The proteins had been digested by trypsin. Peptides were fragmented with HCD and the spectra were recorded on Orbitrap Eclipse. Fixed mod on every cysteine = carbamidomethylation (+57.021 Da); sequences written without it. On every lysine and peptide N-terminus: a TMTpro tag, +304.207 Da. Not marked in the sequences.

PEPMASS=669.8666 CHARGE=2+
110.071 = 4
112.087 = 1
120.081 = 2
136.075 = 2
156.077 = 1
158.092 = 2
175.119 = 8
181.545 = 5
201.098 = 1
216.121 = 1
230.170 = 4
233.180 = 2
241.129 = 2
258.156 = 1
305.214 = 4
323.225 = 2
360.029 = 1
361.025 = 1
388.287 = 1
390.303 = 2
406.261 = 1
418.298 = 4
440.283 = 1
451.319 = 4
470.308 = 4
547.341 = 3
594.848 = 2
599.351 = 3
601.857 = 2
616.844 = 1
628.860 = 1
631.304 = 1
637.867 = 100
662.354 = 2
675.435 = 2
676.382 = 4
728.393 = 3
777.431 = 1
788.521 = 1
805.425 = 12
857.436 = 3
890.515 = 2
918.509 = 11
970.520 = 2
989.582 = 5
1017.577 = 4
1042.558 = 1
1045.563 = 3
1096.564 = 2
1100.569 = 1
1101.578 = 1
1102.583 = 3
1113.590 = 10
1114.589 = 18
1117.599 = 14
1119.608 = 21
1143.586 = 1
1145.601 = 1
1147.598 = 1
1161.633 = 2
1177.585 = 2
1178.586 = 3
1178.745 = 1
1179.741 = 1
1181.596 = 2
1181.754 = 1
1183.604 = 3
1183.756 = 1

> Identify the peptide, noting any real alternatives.
LEEELVM(ox)R (confident, 99%)

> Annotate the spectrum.
immonium R-17 at 112.087, y1-17 at 158.092, y1 at 175.119, y2-64 at 258.156, tag ion at 305.214, a1 at 390.303, b1 at 418.298, y4-64 at 470.308, b2 at 547.341, y5-64 at 599.351, precursor-64(2+) at 637.867, b3 at 676.382, y6-64 at 728.393, a4 at 777.431, b4 at 805.425, y7-64 at 857.436, a5 at 890.515, b5 at 918.509, a6 at 989.582, b6 at 1017.577